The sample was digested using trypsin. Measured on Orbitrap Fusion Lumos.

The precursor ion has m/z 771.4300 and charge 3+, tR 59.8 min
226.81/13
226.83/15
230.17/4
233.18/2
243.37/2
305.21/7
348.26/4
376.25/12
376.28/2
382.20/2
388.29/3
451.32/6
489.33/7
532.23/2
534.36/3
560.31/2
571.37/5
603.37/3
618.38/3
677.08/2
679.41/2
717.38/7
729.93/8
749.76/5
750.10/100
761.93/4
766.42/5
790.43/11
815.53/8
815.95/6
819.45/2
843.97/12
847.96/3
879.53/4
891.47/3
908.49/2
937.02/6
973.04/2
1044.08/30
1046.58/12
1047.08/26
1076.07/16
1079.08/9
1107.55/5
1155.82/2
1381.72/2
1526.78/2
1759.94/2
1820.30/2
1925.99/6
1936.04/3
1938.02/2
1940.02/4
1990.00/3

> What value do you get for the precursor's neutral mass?
2311.268 Da, the result of (m/z minus 1.00728) times 3.

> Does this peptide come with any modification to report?
Yes. What should be reported: a TMTpro tag on the N-terminus, oxidation on M15 and a TMTpro tag on K16.

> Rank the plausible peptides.
[TMTpro]-ALEGDTSEIGRPAIM[Oxidation]K[TMTpro]
Estimated probability: 99%

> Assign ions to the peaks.
- prec-CH4SO³⁺, 750.10
- b1, 376.25
- b5, 790.43
- y11-CH4SO²⁺, 729.93
- y5-CH4SO, 815.53
- b2, 489.33
- b11²⁺, 717.38
- whole tag, 305.21
- y1, 451.32
- y13-CH4SO²⁺, 815.95
- b8, 1107.55
- y8-CH4SO²⁺, 571.37
- y11²⁺, 761.93
- a1, 348.26
- y5, 879.53
- b3, 618.38
- y13²⁺, 847.96
- b6, 891.47
- y8²⁺, 603.37
- y2-CH4SO, 534.36
- y14-CH4SO, 1759.94
- y12²⁺, 819.45